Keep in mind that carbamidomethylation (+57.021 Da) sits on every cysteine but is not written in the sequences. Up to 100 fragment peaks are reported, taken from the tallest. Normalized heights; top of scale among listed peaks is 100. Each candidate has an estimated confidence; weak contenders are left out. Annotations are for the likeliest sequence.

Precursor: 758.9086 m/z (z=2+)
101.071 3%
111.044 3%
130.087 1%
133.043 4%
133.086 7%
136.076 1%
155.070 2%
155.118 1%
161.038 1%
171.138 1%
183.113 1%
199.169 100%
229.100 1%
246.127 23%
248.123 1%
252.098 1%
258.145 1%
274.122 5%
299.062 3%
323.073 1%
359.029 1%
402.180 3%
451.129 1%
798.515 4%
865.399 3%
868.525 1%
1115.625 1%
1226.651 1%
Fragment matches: y7 798.515 | y10 +STE 1115.625 | b2 +CI 274.122 | b3 +Q 402.180 | y1-17 130.087 | y2-17 258.145 | y11-17 1226.651 | a1 133.043 | a2 246.127 | Q immonium 101.071
Best hit: CIQSTEPSLLIQK (probable)
Modifications: only the fixed ones
Formula: C65H113N17O22S
Monoisotopic mass: 1515.7967 Da
Intensity explained: 26%
Bonds covered: 3 of 12
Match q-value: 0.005
Neutral mass: 1515.803 Da
Stretches of unproven order: C1-I2, S4-E6, P7-K13

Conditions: The sample comes from Canis lupus familiaris. For digestion, trypsin was used. MS instrument: Q Exactive.